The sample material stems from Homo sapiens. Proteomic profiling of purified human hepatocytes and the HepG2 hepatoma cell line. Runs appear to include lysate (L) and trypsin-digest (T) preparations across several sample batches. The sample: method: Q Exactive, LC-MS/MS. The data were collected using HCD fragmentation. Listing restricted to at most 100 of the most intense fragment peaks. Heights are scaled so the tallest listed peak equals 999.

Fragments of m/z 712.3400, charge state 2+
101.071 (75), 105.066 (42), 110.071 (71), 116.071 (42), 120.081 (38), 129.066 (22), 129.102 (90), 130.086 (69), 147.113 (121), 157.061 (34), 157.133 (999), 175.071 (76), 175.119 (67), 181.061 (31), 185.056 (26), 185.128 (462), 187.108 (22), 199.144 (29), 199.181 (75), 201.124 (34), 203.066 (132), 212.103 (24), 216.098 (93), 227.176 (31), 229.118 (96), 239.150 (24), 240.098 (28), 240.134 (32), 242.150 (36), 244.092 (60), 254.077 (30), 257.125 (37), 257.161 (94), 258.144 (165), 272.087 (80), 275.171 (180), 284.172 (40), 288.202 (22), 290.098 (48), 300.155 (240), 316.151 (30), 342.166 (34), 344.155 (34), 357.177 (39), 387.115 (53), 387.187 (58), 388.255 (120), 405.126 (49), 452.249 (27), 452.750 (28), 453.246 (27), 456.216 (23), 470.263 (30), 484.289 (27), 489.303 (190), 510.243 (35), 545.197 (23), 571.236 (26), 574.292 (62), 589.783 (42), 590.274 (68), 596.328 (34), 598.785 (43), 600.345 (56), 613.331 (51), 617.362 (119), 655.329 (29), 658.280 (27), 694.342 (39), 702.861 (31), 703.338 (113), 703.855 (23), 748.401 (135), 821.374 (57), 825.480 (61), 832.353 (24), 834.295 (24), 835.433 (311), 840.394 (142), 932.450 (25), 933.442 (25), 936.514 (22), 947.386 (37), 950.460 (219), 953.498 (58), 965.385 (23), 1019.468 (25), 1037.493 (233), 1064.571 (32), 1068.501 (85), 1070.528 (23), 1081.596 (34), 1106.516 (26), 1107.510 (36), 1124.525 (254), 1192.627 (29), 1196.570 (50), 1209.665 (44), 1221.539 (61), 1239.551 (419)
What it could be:
  ALDSSN(deam)SMQTIQK (confident)
PTMs: deamidation on N6
Elemental formula: C57H98N16O24S
Monoisotopic mass: 1422.6661 Da
Precursor error: -0.4 ppm
Protein match: Keratin, type I cytoskeletal 18 (KRT18, P05783)
Stretches of unproven order: A1-L2
Fragment annotation: [(157.133, "a2"), (185.128, "b2"), (1239.551, "y11"), (835.433, "y7"), (1124.525, "y10"), (300.155, "b3"), (1037.493, "y9"), (950.460, "y8"), (489.303, "y4"), (275.171, "y2"), (258.144, "y2-NH3"), (748.401, "y6"), (203.066, "DS internal"), (147.113, "y1"), (388.255, "y3"), (617.362, "y5"), (703.338, "p-H2O(2+)"), (229.118, "LD internal"), (257.161, "y2-H2O"), (129.102, "y1-H2O"), (272.087, "DSS-H2O internal"), (175.071, "SS internal"), (101.071, "immonium Q"), (130.086, "y1-NH3"), (1221.539, "y11-H2O"), (387.187, "b4"), (405.126, "DSSN(deam) internal"), (290.098, "DSS internal"), (242.150, "IQ internal"), (510.243, "y9-H2O(2+)"), (157.061, "SS-H2O internal"), (201.124, "LD-CO internal"), (316.151, "LDS internal"), (185.056, "DS-H2O internal"), (571.236, "b6-H2O"), (1106.516, "y10-H2O"), (933.442, "y8-NH3"), (932.450, "y8-H2O")]